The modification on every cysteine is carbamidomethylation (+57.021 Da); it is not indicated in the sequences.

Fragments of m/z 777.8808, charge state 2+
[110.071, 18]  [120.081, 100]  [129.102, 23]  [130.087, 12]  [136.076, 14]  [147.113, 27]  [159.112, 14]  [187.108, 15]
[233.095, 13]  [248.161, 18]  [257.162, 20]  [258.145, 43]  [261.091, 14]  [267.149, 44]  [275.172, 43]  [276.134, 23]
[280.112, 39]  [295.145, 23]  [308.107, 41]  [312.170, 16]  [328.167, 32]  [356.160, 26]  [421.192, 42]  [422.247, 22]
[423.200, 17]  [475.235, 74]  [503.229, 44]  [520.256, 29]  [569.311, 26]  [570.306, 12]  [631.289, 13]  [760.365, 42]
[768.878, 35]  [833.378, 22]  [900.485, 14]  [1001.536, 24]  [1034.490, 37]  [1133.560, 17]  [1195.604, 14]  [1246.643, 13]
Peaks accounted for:
110.07: immonium H
120.08: immonium F
129.10: y1-18
130.09: y1-17
136.08: immonium Y
147.11: y1
233.10: a2
248.16: y2
261.09: b2
768.88: parent-18^2
900.49: y8
1001.54: y9
1195.60: y11
ID: EMVGHTGYLTFATK - probable, 90%
Modified residues: none
Theoretical neutral mass: 1553.7548 Da
Error: -5.0 ppm
Matched intensity: 29%
Bond coverage: 6 of 13
Species: Gallus gallus
Precursor neutral mass: 1553.747 Da

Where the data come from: Experimental condition: organism: Gallus gallus; fraction: high-pH fraction 7. Protein cleavage by trypsin. MS/MS on Q Exactive, fragmentation by HCD.